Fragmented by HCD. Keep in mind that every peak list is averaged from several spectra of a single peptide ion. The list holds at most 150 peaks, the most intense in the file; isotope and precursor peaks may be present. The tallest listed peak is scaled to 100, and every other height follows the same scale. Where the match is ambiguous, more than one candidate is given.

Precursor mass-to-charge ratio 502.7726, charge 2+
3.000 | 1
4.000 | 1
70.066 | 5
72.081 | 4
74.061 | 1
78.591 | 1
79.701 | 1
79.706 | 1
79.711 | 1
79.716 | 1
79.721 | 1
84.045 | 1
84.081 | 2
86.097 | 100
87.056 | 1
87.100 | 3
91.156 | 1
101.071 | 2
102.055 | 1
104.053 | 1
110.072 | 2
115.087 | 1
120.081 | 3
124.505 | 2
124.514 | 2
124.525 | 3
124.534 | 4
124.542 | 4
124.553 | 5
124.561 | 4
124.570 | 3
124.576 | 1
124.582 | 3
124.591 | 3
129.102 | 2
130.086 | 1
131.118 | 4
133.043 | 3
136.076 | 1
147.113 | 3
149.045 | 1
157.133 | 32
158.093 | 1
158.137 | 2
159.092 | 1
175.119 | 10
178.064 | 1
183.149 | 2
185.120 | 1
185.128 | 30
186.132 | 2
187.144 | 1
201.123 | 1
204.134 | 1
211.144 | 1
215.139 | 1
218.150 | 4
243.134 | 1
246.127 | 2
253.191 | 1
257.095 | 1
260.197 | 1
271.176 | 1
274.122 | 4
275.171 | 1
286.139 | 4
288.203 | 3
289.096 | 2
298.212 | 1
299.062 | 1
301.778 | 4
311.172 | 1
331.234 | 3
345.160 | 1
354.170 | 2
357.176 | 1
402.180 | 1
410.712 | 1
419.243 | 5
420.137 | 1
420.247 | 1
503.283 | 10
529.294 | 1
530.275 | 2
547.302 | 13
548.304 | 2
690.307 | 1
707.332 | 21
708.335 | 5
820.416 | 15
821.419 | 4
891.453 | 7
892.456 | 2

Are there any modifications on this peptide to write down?
Yes, it carries carbamidomethylation on C4.

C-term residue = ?
R (arginine).

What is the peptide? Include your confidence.
IALC[+57.0215]QMLR [99%]

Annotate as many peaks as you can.
imm L/I: 86.097
a2: 157.133
b2: 185.128
y5: 707.332
y6: 820.416
y4: 547.302
y1: 175.119
y7: 891.453
y5+i: 708.335
y3: 419.243
y6+i: 821.419
int. LC[+57.0215]: 274.122
imm L/I+i: 87.100
y2: 288.203
imm C(cam): 133.043
y4+i: 548.304
y7+i: 892.456
int. C[+57.0215]Q: 289.096
imm Q: 101.071
int. LC[+57.0215]-CO: 246.127
b2+i: 186.132
a2+i: 158.137
y5^2: 354.170
y4-NH3: 530.275
b3: 298.212
imm Q-NH3: 84.045
y5-NH3: 690.307
int. C[+57.0215]QM: 420.137
y6^2: 410.712
y1-NH3: 158.093
int. LC[+57.0215]Q: 402.180
int. ALC[+57.0215]: 345.160
y4-H2O: 529.294
imm M: 104.053
y2-NH3: 271.176
y3+i: 420.247

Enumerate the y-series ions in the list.
y1, y2, y3, y4, y5, y6 and y7.

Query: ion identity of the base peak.
The peak at m/z 86.097 is imm L/I: the immonium ion of leucine or isoleucine.